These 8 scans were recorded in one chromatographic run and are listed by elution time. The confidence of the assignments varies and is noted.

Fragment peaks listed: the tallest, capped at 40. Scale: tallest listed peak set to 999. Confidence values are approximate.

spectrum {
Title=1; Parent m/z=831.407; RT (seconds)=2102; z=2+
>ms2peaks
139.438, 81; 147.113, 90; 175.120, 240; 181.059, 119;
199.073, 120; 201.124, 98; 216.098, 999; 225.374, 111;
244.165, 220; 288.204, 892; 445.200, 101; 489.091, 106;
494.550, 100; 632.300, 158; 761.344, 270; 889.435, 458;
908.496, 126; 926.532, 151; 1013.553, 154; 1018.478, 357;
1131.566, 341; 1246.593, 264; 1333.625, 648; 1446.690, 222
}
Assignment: no confident match

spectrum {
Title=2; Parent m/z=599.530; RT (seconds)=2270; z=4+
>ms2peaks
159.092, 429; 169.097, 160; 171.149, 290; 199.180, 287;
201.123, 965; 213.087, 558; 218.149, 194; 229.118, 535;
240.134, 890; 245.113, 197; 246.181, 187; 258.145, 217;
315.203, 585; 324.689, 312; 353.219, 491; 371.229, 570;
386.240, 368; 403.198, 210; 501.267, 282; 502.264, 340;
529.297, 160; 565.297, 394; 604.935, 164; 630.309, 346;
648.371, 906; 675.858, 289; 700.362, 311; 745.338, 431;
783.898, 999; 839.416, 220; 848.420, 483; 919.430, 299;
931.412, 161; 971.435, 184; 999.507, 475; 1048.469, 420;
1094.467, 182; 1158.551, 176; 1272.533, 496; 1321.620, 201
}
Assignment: no confident match

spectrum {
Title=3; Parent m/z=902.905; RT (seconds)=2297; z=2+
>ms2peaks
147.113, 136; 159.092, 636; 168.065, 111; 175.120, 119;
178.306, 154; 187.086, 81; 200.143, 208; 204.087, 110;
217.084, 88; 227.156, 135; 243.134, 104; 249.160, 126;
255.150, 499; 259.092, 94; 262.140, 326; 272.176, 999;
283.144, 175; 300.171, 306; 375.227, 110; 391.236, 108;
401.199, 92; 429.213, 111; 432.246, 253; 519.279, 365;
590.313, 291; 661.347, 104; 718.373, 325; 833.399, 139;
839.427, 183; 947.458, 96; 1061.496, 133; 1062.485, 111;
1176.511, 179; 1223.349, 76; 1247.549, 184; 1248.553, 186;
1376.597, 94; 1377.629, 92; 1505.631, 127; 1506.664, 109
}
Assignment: WLEEADNNN(deam)GAASGIDK
Posterior probability: 98%
Competing matches: none
Interpreted peaks: y1+ = 147.113; imm(W) = 159.092; int. LE = 243.134; int. EE = 259.092; y2+ = 262.140; a2+ = 272.176; b2+ = 300.171; y3+ = 375.227; b3+ = 429.213; y4+ = 432.246; y5+ = 519.279; y6+ = 590.313; y7+ = 661.347; y8+ = 718.373; y9+ = 833.399; y11+ = 1061.496; y12+ = 1176.511; y13+ = 1247.549; y13+ M+1 = 1248.553; y14+ = 1376.597; y15+ = 1505.631

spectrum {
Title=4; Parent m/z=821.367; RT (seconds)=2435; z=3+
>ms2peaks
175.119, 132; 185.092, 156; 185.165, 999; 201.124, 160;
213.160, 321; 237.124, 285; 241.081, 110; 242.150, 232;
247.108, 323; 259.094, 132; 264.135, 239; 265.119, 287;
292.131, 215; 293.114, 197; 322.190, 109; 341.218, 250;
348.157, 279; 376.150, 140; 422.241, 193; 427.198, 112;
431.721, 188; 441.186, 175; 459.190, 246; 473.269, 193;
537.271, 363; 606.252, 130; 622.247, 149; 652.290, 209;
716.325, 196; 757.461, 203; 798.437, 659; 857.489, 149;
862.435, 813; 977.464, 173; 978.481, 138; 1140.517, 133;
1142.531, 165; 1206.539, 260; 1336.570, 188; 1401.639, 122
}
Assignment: VLQYTTYEEEGGDDPLN(deam)DM(ox)KK
Posterior probability: 90%
Competing matches: none
Interpreted peaks: a2+ = 185.165; b2+ = 213.160; b3+ = 341.218; y3+ = 422.241; y7++ = 431.721; y4-CH4SO+ = 473.269; y4+ = 537.271; y5+ = 652.290; int. PLN(deam)DM(ox)K = 716.325; y7-CH4SO+ = 798.437; y7+ = 862.435; y8+ = 977.464; y11-CH4SO+ = 1142.531; y11+ = 1206.539

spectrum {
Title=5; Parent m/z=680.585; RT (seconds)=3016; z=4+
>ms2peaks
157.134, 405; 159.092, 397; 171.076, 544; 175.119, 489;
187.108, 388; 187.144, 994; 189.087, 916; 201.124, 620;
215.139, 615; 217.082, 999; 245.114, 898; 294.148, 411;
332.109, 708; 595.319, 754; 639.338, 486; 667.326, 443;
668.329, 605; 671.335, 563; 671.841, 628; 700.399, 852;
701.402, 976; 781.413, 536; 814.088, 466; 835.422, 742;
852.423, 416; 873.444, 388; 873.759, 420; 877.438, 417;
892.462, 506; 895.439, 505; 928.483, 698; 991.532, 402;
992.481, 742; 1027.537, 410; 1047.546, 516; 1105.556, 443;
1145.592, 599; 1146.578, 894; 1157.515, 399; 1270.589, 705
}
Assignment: TDDEAVQREEEAIKLDGLN(deam)VAQM(ox)K
Posterior probability: 65%
Competing matches: TDDEAVQREEEAIKLDGLNVAQ(deam)M(ox)K - 15%
Positional isomers that this scan does not fully resolve.
Interpreted peaks, assuming the first: a2+ = 189.087; b2+ = 217.082; y2+ = 294.148; b3+ = 332.109; y8+ = 877.438; y9+ = 992.481; y10+ = 1105.556

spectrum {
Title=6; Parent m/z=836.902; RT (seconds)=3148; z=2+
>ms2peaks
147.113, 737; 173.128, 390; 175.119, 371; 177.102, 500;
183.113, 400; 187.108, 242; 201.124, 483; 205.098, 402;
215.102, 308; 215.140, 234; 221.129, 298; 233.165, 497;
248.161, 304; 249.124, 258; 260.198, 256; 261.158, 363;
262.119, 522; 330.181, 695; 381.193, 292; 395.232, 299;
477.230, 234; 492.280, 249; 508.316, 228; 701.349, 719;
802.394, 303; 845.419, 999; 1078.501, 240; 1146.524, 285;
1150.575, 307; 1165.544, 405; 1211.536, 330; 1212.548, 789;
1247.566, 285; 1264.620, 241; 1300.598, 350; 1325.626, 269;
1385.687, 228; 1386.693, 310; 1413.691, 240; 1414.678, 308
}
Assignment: VTFLSDEDQ(deam)ELFTK
Posterior probability: 90%
Competing matches: none
Interpreted peaks: y1+ = 147.113; a2+ = 173.128; b2-H2O+ = 183.113; b2+ = 201.124; y2+ = 248.161; b3-H2O+ = 330.181; y3+ = 395.232; y4+ = 508.316; y10+ = 1212.548; y11+ = 1325.626

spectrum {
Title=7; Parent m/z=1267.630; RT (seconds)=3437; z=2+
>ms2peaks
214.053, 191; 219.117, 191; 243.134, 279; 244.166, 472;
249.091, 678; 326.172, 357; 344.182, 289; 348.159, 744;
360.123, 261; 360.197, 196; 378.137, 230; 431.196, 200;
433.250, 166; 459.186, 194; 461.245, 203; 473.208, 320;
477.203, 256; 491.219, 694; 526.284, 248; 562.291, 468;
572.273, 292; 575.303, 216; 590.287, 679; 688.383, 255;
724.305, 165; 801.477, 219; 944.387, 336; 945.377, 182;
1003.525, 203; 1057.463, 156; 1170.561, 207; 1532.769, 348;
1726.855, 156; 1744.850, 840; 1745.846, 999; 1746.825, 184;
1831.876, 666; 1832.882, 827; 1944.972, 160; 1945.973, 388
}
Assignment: LETM(ox)VISPDGTELESEIIETSPK
Posterior probability: 90%
Competing matches: none
Interpreted peaks: b2+ = 243.134; y2+ = 244.166; int. TM(ox) = 249.091; b3-H2O+ = 326.172; b3+ = 344.182; int. TM(ox)V = 348.159; int. M(ox)VI = 360.197; int. TM(ox)VI = 461.245; b4-H2O+ = 473.208; int. ETM(ox)V = 477.203; b4+ = 491.219; b5-CH4SO+ = 526.284; a5+ = 562.291; b5-H2O+ = 572.273; b5+ = 590.287; y9+ = 1003.525; y14+ = 1532.769; y16-H2O+ = 1726.855; y16+ = 1744.850; y16+ M+1 = 1745.846; y17+ = 1831.876; y17+ M+1 = 1832.882; y18+ = 1944.972

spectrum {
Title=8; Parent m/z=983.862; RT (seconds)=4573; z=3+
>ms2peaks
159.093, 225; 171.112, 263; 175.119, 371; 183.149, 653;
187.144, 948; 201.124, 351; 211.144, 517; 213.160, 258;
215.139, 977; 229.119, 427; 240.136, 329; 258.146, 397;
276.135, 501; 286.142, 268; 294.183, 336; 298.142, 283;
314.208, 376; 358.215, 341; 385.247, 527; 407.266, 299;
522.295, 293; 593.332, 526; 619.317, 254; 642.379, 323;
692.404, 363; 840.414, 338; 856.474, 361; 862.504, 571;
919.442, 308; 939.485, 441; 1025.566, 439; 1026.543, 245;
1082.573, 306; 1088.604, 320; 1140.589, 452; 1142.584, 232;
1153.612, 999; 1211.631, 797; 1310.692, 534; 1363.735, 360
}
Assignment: TIVAIN(deam)KDPEAPIFQVADYGIVADLFK via the M+1 peak
Posterior probability: 85%
Competing matches: none
Interpreted peaks: int. VA = 171.112; int. PI-CO = 183.149; a2+ = 187.144; int. IN(deam)-CO = 201.124; int. PI = 211.144; int. IV = 213.160; b2+ = 215.139; int. IN(deam) = 229.119; int. FQ = 276.135; int. VAD = 286.142; y2+ = 294.183; int. PEA = 298.142; b3+ = 314.208; int. PIF = 358.215; b4+ = 385.247; y3+ = 407.266; y4+ = 522.295; y5+ = 593.332; y6+ = 692.404; b8+ = 856.474; y8+ = 862.504; y9+ = 1025.566; b10+ = 1082.573; y10+ = 1140.589; b11+ = 1153.612; y11+ = 1211.631; y12+ = 1310.692; b13+ = 1363.735

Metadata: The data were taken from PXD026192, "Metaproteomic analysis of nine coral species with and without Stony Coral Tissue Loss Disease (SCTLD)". Coral skeleton with tissue was lysed in 5% SDS by brushing and tip sonication, then reduced (DTT), alkylated (CAA) and trypsin-digested on micro S-traps; label-free bottom-up LC-MS/MS on an Orbitrap Fusion Lumos. Conditions of this sample: organism: Pseudodiploria clivosa; material: coral nubbin (tissue with skeleton). Peptides were generated by digestion with trypsin. Instrument used: Orbitrap Fusion Lumos.